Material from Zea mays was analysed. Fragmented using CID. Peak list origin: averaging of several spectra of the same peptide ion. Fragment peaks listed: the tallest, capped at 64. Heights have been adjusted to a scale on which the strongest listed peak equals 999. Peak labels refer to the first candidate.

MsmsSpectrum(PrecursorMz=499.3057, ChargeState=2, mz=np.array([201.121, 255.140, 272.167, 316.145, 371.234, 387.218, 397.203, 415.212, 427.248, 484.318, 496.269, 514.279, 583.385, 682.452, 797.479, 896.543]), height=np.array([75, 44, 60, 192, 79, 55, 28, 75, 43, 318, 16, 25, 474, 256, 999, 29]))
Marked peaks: y7 797.479, y5 583.385, y4 484.318, y6 682.452, b3 316.145, y3 371.234, b4 415.212, b2 201.121, y2 272.167, a4 387.218, y2-NH3 255.140, internal DVVI 427.248, y8 896.543, b4-H2O 397.203, b5 514.279, b5-H2O 496.269
Leading candidate: TVDVVIVPR
Est. probability: 99%
Modified residues: none
Molecular formula: C45H80N12O13
Monoisotopic mass: 996.5968 Da
Intensity explained: 100%
Bonds covered: 7 of 8
Order not fixed by the main ion series: P8-R9